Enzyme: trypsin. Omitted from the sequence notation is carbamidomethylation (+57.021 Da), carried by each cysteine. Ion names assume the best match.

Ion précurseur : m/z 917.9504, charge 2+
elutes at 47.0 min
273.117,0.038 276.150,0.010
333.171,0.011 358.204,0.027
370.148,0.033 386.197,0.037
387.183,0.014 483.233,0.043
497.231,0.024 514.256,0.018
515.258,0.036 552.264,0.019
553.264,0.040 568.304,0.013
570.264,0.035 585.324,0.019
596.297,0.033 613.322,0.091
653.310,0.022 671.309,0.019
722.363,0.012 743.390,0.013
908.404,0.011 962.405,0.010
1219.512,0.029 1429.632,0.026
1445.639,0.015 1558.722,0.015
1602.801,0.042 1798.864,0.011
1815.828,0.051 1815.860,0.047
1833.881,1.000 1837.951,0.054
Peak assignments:
  333.171 y3 +EGK
  722.363 y6 +EFL
  1602.801 y16
  370.148 b3 +MTH
  483.233 b4 +I
  570.264 b5 +S
  671.309 b6 +T
  653.310 b6-H2O
Top candidate: MTHISTGGGASLEFLEGK 90%
Error: -3.7 ppm
Explained intensity: 11%
Bonds covered: 7 of 17
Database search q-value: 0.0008
Stretches of unproven order: M1-T2, G7-L12, E13-L15, E16-K18